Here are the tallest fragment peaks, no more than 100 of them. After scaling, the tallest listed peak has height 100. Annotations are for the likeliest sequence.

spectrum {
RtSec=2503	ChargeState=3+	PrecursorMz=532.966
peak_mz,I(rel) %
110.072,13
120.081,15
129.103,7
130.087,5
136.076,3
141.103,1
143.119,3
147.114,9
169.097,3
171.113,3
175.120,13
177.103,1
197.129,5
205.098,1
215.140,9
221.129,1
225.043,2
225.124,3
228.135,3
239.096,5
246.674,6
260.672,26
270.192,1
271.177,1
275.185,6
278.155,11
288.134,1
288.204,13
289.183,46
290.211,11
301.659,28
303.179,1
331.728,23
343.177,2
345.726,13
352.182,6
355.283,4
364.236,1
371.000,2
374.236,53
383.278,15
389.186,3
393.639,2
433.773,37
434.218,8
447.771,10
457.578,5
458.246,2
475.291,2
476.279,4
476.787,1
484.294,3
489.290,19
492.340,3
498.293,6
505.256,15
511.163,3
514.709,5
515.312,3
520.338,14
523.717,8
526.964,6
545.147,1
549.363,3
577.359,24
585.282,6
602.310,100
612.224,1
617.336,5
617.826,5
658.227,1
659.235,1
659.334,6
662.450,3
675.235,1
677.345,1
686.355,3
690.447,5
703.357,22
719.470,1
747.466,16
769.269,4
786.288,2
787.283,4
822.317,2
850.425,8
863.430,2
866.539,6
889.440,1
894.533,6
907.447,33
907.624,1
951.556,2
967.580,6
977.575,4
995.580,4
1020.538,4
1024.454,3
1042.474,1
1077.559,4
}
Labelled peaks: immonium H at 110.072; immonium F at 120.081; internal PA-CO at 141.103; internal GL-CO at 143.119; internal PA at 169.097; internal GL at 171.113; y(1) at 175.120; internal GF-CO at 177.103; internal GF at 205.098; internal GLG at 228.135; b(4)(2+) at 260.672; b(2) at 270.192; b(5)(2+) at 289.183; y(5)(2+) at 301.659; y(2) at 303.179; y(6)-H2O(2+) at 343.177; b(6)(2+) at 345.726; y(6)(2+) at 352.182; a(3) at 355.283; internal ILH at 364.236; b(7)(2+) at 374.236; b(3) at 383.278; y(3) at 434.218; b(8)(2+) at 447.771; b(9)-H2O(2+) at 489.290; a(4) at 492.340; b(9)(2+) at 498.293; y(4) at 505.256; b(4) at 520.338; p-H2O(3+) at 526.964; a(5) at 549.363; b(5) at 577.359; y(5)-NH3 at 585.282; y(5) at 602.310; a(6) at 662.450; b(6) at 690.447; y(6) at 703.357; a(7) at 719.470; b(7) at 747.466; y(7) at 850.425; a(8) at 866.539; y(8)-H2O at 889.440; b(8) at 894.533; y(8) at 907.447; a(9) at 967.580; b(9)-H2O at 977.575; b(9) at 995.580; y(9) at 1020.538; y(10) at 1077.559
Peptide: RILHGLGFTPAMQR
P(correct): 0.99
Also possible: n/a
Modified residues: none; Calculated monoisotopic mass: 1595.8719 Da; Bonds covered: 12 of 13; Neutral mass: 1595.876 Da

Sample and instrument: Source species: Homo sapiens. Fragmentation was done with HCD.